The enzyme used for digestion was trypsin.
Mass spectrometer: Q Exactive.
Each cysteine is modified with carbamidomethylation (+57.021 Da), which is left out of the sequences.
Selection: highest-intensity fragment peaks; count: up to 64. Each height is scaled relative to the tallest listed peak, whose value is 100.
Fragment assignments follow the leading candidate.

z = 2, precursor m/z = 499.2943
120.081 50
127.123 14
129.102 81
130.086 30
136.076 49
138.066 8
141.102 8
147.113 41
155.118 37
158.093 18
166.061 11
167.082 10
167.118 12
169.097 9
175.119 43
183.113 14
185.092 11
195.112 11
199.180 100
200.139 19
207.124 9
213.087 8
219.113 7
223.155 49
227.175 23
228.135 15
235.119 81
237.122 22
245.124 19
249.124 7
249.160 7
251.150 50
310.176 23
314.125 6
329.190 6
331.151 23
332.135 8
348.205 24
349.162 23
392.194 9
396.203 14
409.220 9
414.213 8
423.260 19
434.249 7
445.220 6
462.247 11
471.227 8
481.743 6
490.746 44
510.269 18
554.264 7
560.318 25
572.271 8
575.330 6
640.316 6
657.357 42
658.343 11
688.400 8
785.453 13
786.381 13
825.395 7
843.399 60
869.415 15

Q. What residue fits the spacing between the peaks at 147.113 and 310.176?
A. Measured gap 163.063 versus residue mass 163.063: a match to tyrosine (Y).

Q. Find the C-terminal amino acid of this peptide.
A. Lysine (K)

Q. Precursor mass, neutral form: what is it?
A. The m/z less the proton mass (1.00728), all multiplied by 2, is 996.574 Da.

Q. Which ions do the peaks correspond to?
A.
y1-H2O: 129.102
y1-NH3: 130.086
Imm-Y: 136.076
y1: 147.113
a2: 199.180
b2: 227.175
y2: 310.176
y5^2: 329.190
internal PHI: 348.205
internal NPH: 349.162
internal HIY: 414.213
y3: 423.260
internal LNPH: 462.247
y4: 560.318
b5: 575.330

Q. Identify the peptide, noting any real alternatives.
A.
* LLNPHIYK, very strong, 99%

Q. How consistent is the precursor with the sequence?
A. We calculate m/z 499.2951, so the error is -1.6 ppm.

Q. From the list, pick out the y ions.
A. y1, y2, y3, y4 and y5.

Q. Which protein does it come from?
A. Nicotinate phosphoribosyltransferase (TDE_0174, Q73RB7), residues 448 to 455.